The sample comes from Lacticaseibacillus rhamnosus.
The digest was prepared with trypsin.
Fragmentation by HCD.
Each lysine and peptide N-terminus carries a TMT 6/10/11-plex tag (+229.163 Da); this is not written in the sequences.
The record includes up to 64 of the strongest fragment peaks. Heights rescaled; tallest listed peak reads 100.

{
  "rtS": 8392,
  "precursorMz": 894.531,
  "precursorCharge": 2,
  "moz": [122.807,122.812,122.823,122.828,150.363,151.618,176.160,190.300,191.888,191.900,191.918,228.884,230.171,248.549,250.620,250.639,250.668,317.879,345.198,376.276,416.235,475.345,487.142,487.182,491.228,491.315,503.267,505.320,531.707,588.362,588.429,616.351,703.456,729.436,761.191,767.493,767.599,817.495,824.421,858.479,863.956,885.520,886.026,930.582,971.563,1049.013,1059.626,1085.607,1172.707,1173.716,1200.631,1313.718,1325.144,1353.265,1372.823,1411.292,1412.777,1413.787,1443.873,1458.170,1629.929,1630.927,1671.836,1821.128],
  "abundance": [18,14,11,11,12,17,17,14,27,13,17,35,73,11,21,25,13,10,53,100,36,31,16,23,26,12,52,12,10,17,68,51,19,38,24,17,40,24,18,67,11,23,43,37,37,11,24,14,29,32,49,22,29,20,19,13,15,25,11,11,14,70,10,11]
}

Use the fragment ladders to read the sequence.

Taking the precursor at m/z 894.531 with its charge of 2+, we get a neutral mass of 1787.047 Da.

Stepping through the y ions from the C-terminus, beginning from water plus a proton (19.018):
y1 376.276: +357.258 = K(+229.16)
y2 475.345: +99.069 = V
y3 588.429: +113.084 = L/I
y4 703.456: +115.027 = D
y5 817.495: +114.039 = N
y6 930.582: +113.087 = L/I
y7 1059.626: +129.044 = E
y8 1172.707: +113.081 = L/I
y10 1372.823: +200.116 = a gap that fits L/I + S, or T + V (order open)
y11 1443.873: +71.050 = A
Delta (MH+ - last y): 344.18 = D with the terminal +229.16

Take a proton (1.007) as the start and read the b series from the N-terminus:
b1 345.198: +344.191 = D with the terminal +229.16
b2 416.235: +71.037 = A
b3 503.267: +87.032 = S
b4 616.351: +113.084 = L/I
b5 729.436: +113.085 = L/I
b6 858.479: +129.043 = E
b7 971.563: +113.084 = L/I
b8 1085.607: +114.044 = N
b9 1200.631: +115.024 = D
b10 1313.718: +113.087 = L/I
b11 1412.777: +99.059 = V
MH+ minus water minus the last b ion: 357.27 = K(+229.16)

Spectrum assigned to DASILELNDLVK (calc. 1787.045 Da). Note that the steps do not separate L from I.

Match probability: 99%
Peaks accounted for: 376.276 [y1+], 230.171 [whole tag], 588.429 [y3+], 858.479 [b6+], 345.198 [b1+], 503.267 [b3+], 616.351 [b4+], 1200.631 [b9+], 886.026 [prec-H2O++ 13C], 729.436 [b5+], 930.582 [y6+], 971.563 [b7+], 416.235 [b2+], 1173.716 [y8+ 13C], 475.345 [y2+], 1172.707 [y8+], 817.495 [y5+], 1059.626 [y7+], 885.520 [prec-H2O++], 1313.718 [b10+], 703.456 [y4+], 1372.823 [y10+], 1412.777 [b11+], 1085.607 [b8+], 1443.873 [y11+]